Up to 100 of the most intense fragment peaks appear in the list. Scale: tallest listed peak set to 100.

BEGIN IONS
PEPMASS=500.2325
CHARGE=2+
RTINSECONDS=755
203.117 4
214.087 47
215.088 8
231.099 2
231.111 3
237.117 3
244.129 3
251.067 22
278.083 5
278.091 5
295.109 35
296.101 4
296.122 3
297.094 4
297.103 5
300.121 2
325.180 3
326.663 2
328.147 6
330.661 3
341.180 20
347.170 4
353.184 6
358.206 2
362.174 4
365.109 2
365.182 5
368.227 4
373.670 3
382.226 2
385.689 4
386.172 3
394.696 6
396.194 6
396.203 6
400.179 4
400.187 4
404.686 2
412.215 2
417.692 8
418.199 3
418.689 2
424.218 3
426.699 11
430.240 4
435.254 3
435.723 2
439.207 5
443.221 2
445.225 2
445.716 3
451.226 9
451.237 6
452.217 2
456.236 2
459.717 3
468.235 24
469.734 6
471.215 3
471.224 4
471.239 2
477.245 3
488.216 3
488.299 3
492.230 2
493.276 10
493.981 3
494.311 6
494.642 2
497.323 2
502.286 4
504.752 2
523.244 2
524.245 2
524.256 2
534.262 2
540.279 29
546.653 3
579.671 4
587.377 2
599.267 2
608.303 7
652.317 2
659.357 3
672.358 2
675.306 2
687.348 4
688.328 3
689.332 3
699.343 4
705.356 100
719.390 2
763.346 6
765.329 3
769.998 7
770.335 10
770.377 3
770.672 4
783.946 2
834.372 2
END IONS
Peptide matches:
#1 FM[Oxidation]PDKQAF	secure, 99%
Error: -2.7 ppm | Share of listed intensity explained: 46% | Backbone bonds with an ion: 7 of 7 | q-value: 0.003 | Specificity: one end was not made by the enzyme | Stretches of unproven order: none
Peak assignments: 365.182 is y3, 493.276 is y4, 608.303 is y5, 705.356 is y6, 353.184 is y6^2, 426.699 is y7^2, 295.109 is b2, 763.346 is b6, 834.372 is b7, 417.692 is b7^2, 347.170 is y3-H2O, 687.348 is y6-H2O, 688.328 is y6-NH3, 231.111 is b2-CH4SO, 699.343 is b6-CH4SO, 770.377 is b7-CH4SO, 468.235 is precursor-CH4SO^2, 341.180 is internal PDK, 443.221 is internal DKQA, 488.216 is internal M[Oxidation]PDK, 540.279 is internal PDKQA

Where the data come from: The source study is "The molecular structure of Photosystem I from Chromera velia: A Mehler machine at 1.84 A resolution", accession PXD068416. The sample is from Chromera velia. Digestion protease: trypsin. For these measurements the instrument was timsTOF SCP.